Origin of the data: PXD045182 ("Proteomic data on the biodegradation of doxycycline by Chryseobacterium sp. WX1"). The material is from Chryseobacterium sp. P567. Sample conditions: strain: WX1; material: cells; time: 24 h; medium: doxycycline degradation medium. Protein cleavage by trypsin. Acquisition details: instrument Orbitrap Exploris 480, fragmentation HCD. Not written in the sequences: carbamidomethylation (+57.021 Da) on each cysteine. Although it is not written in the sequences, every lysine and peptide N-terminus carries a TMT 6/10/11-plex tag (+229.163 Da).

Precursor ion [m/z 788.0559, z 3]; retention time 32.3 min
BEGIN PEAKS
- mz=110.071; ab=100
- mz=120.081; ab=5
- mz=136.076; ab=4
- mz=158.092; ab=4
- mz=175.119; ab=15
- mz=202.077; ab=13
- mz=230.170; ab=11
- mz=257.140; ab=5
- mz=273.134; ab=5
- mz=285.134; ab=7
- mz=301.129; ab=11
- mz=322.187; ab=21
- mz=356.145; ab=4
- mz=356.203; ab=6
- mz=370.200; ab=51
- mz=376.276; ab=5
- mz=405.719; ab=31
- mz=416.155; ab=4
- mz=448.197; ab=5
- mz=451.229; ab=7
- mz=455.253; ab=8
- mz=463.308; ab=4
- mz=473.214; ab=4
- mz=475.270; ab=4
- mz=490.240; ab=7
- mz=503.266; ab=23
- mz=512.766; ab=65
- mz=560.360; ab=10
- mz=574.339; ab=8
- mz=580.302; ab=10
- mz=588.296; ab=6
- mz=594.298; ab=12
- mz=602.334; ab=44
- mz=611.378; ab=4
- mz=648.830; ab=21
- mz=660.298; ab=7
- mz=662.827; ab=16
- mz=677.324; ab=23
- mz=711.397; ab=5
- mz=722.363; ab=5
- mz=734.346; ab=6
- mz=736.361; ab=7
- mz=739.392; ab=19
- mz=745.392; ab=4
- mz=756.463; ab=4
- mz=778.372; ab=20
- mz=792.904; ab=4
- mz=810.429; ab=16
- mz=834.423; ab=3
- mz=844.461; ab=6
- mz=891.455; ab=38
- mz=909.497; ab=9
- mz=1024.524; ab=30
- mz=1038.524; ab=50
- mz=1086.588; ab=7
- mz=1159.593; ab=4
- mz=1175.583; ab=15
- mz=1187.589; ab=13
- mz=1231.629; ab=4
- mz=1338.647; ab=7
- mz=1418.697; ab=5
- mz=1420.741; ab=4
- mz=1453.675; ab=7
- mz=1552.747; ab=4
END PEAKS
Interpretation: GSEVHAVDYHFLTPEEFR
Confidence: 90%
Other possibilities: none close
Modifications: only the fixed ones; Molecular formula: C105[13C]4H157N26[15N]O32; Backbone bonds with an ion: 14 of 17; From protein: Guanylate kinase (gmk, A0A411DKA2)
Marked peaks: 110.071 -> H immonium, 120.081 -> F immonium, 136.076 -> Y immonium, 158.092 -> y1-NH3, 175.119 -> y1, 230.170 -> cleaved tag, 257.140 -> internal HF-CO, 273.134 -> internal YH-CO, 285.134 -> internal HF, 301.129 -> internal YH, 322.187 -> y2, 356.145 -> internal PEE, 370.200 -> b5++, 405.719 -> b6++, 416.155 -> internal DYH, 448.197 -> internal YHF, 451.229 -> y3, 455.253 -> b7++, 475.270 -> a3, 503.266 -> b3, 512.766 -> b8++, 574.339 -> a4, 588.296 -> y9++, 594.298 -> b9++, 602.334 -> b4, 660.298 -> y5-NH3, 662.827 -> b10++, 677.324 -> y5, 711.397 -> a5, 736.361 -> b11++, 739.392 -> b5, 778.372 -> y6, 792.904 -> b12++, 810.429 -> b6, 834.423 -> b13-H2O++, 891.455 -> y7, 909.497 -> b7, 1024.524 -> b8, 1038.524 -> y8, 1159.593 -> a9, 1175.583 -> y9, 1187.589 -> b9, 1338.647 -> y10, 1453.675 -> y11, 1552.747 -> y12